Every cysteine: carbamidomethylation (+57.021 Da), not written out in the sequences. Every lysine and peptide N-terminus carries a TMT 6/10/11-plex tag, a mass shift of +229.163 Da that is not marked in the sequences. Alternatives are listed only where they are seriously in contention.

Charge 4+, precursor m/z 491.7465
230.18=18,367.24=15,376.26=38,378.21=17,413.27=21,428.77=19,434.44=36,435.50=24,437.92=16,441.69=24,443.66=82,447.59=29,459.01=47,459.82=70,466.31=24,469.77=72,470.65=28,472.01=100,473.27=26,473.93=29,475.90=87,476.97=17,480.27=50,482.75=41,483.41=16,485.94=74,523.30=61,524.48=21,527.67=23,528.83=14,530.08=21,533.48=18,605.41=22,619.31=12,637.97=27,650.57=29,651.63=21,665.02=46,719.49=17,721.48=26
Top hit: HCYNIHNCIM(ox)K - high
Precursor error: -3.2 ppm
Bond coverage: 7 of 10
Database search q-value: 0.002
Protein match: Properdin (Cfp, P11680)
Residues: 364-374
Protein's organism: Mus musculus
Observed mass: 1962.957 Da
Order taken from the database: N4-I5, H6-C8
Labelled peaks: {"y1 +K": 376.26, "y2 +M(ox)": 523.30, "y8(2+)": 637.97, "y9(2+) +Y": 719.49, "y9(3+)": 480.27, "y10(3+) +C": 533.48, "b1 +H": 367.24, "b5(2+)": 459.01, "b8(2+) +HNC": 665.02, "b8(3+)": 443.66, "b9(2+) +I": 721.48}

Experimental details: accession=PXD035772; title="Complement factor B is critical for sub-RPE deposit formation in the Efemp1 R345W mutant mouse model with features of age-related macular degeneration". The sample originates from Mus musculus. Proteins were subjected to digestion with trypsin. Spectra from Orbitrap Fusion Lumos, fragmentation method CID. MS2 resolution: low (0.5 m/z tolerance).